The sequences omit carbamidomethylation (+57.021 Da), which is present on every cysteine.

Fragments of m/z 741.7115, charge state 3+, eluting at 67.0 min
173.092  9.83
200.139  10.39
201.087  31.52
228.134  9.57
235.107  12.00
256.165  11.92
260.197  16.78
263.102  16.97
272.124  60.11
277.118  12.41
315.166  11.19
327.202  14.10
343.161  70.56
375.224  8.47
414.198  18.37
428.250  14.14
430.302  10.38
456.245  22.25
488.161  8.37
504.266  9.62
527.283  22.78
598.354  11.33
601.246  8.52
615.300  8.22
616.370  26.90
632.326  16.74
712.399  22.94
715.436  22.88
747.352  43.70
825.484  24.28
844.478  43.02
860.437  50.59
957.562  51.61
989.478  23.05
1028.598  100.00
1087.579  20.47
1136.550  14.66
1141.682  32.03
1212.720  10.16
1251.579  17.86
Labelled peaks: 260.197 -> y2 +IK, 375.224 -> y3 +D, 504.266 -> y4 +E, 632.326 -> y5 +Q, 747.352 -> y6 +D, 860.437 -> y7 +L, 989.478 -> y8 +E, 1136.550 -> y9 +F, 1251.579 -> y10 +D, 598.354 -> b5, 712.399 -> b6 +N, 825.484 -> b7 +I, 1087.579 -> b9 +FD, 615.300 -> y5-NH3, 488.161 -> DQED internal
Proposed peptide: LKENINIFDFELDQEDIK
ID confidence: secure, 99%
Other possibilities: none
Modifications: none; Theoretical neutral mass: 2222.1107 Da; Mass error: +0.9 ppm; Protein match: NADP-dependent oxidoreductase domain-containing protein (PSYICH_LOCUS6435, A0A9P0CMC3); Residues: 259-276; Organism: Psylliodes chrysocephalus; Neutral mass: 2222.113 Da
Another precursor seems to contribute: AEAAIAIEVGEALVK, charge 2, m/z 742.42; its peaks: 201.087 -> b2, 272.124 -> b3, 343.161 -> b4, 430.302 -> y4, 456.245 -> b5, 527.283 -> b6, 616.370 -> y6, 715.436 -> y7, 844.478 -> y8, 957.562 -> y9, 1028.598 -> y10, 1141.682 -> y11, 1212.720 -> y12

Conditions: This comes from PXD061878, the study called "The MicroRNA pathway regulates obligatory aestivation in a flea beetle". In terms of species, the sample is from Psylliodes chrysocephalus. Sample conditions: material: whole body, adult females (pool of 4). Proteins were subjected to digestion with trypsin. Instrument: Q Exactive, HCD.